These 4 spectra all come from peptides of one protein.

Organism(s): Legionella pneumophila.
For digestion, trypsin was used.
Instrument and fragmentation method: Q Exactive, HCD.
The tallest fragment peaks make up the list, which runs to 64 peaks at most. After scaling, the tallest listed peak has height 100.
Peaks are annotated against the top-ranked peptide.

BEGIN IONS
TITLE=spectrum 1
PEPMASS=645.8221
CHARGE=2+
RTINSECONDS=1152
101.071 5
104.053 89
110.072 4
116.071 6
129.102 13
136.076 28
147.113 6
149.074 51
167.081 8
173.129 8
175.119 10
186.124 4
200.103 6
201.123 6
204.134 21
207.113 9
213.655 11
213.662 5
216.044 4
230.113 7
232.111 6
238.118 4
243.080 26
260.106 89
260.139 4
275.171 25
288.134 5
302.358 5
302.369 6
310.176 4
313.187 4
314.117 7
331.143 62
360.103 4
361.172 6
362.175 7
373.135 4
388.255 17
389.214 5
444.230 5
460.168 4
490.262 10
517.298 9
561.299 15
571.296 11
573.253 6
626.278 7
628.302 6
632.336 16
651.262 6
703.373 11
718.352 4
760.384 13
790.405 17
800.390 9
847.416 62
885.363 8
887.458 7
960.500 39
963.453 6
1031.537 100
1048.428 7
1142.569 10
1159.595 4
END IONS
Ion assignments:
- imm. Q, 101.071
- imm. M, 104.053
- y1-H2O, 129.102
- y1, 147.113
- internal-LS-CO, 173.129
- y2-H2O, 186.124
- internal-QA, 200.103
- internal-LS, 201.123
- y2, 204.134
- a2, 232.111
- b2-NH3, 243.080
- b2, 260.106
- y3, 275.171
- internal-QAL, 313.187
- b3-NH3, 314.117
- b3, 331.143
- internal-NEE, 373.135
- y4, 388.255
- b4, 444.230
- internal-SNEE, 460.168
- y5, 517.298
- y11-H2O^2, 571.296
- y7, 760.384
- y8, 847.416
- y9, 960.500
- y10, 1031.537
- y11-NH3, 1142.569
- y11, 1159.595
Rank 1: MQALSNEELAGK
How sure: high, 99%

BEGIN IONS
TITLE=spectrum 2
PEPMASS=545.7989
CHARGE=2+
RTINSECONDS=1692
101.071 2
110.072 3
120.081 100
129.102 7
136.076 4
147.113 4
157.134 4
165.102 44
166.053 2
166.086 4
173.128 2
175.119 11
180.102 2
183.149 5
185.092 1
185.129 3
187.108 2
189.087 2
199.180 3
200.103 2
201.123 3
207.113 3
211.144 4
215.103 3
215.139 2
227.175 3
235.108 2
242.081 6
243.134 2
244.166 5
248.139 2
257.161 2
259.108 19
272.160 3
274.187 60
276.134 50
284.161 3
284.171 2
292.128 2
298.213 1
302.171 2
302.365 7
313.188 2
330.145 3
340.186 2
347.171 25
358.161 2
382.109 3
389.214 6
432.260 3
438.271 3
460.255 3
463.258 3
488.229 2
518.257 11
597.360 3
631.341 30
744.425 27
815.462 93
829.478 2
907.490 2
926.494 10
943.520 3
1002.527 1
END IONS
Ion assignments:
- imm. Q, 101.071
- imm. F, 120.081
- internal-AI-CO, 157.134
- y1, 175.119
- internal-AI, 185.129
- internal-DV-CO, 187.108
- internal-II-CO, 199.180
- internal-QA, 200.103
- internal-DV, 215.103
- internal-IE-CO, 215.139
- internal-II, 227.175
- internal-IE, 243.134
- a2, 248.139
- y2-NH3, 257.161
- b2-NH3, 259.108
- y2, 274.187
- b2, 276.134
- internal-AII, 298.213
- internal-QAI, 313.188
- b3-NH3, 330.145
- b3, 347.171
- internal-IED, 358.161
- y3, 389.214
- a4, 432.260
- b4, 460.255
- y8-H2O^2, 463.258
- y4, 518.257
- y5, 631.341
- y6, 744.425
- y7, 815.462
- y8-NH3, 926.494
- y8, 943.520
Rank 1: FQAIIEDVR
How sure: high, 99%

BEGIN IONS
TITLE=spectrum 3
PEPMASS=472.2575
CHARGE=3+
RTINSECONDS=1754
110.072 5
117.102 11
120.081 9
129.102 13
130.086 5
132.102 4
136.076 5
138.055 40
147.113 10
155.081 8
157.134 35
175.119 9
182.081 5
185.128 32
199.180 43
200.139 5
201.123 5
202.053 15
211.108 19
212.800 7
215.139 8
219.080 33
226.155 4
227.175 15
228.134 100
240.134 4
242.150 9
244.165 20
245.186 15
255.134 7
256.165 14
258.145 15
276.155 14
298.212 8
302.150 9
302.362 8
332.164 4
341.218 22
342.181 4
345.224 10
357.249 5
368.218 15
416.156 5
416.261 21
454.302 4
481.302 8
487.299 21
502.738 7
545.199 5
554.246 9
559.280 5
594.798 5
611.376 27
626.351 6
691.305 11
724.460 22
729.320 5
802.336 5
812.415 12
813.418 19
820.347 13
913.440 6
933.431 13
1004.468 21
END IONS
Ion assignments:
- imm. H, 110.072
- y1-H2O, 129.102
- y1-NH3, 130.086
- imm. Y, 136.076
- y1, 147.113
- a2, 199.180
- b2, 227.175
- internal-ALA, 256.165
- y2-H2O, 258.145
- y2, 276.155
- b3, 298.212
- internal-HYD, 416.156
- y8^2, 502.738
- internal-EHYD, 545.199
- y4, 554.246
- y9^2, 559.280
- y10^2, 594.798
- y5, 691.305
- b7, 724.460
- y6-H2O, 802.336
- y6, 820.347
- y7, 933.431
- y8, 1004.468
Rank 1: ILALAIEHYDEK
How sure: high, 99%
Probably mixed in: KPDLTAADLAAAVR [z=3] - y1 175.119, b2 226.155, y3 345.224, y4 416.261, y5 487.299, b6 626.351, b8 812.415

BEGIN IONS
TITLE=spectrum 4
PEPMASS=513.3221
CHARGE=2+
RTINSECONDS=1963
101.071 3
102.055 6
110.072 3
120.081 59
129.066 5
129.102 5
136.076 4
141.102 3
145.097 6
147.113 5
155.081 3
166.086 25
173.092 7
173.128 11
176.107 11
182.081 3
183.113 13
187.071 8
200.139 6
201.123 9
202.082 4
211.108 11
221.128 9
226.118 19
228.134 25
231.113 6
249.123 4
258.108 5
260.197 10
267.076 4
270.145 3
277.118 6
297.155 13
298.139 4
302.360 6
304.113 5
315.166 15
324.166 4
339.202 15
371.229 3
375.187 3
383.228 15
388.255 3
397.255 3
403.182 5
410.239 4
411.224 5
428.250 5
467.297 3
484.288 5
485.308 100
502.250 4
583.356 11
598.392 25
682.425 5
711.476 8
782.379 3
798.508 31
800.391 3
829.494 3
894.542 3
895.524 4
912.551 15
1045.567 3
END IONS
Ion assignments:
- imm. Q, 101.071
- y1-H2O, 129.102
- y1, 147.113
- internal-SL-CO, 173.128
- internal-SL-H2O, 183.113
- a2, 200.139
- internal-SL, 201.123
- internal-NS, 202.082
- b2-NH3, 211.108
- internal-PQ, 226.118
- b2, 228.134
- y2, 260.197
- b3-H2O, 297.155
- b3-NH3, 298.139
- b3, 315.166
- internal-IPQ, 339.202
- y3-NH3, 371.229
- y3, 388.255
- b4-H2O, 410.239
- b4-NH3, 411.224
- b4, 428.250
- y4-H2O, 467.297
- y4, 485.308
- y5, 598.392
- y6, 711.476
- y7, 798.508
- y8-H2O, 894.542
- y8-NH3, 895.524
- y8, 912.551
Rank 1: INSLIPQLK
How sure: high, 99%
Probably mixed in: FTATATDFVVSHIK [z=3] - b2 249.123, y3 397.255, y4 484.288, y5 583.356, y6 682.425, y7 829.494, y9 1045.567

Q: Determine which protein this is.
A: Protein translocase subunit SecA (secA, Q5ZVH7).

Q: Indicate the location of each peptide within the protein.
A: MQALSNEELAGK (35-46), INSLIPQLK (239-247), FQAIIEDVR (430-438), ILALAIEHYDEK (735-746).

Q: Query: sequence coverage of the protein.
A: 42 of 896 residues covered (5%).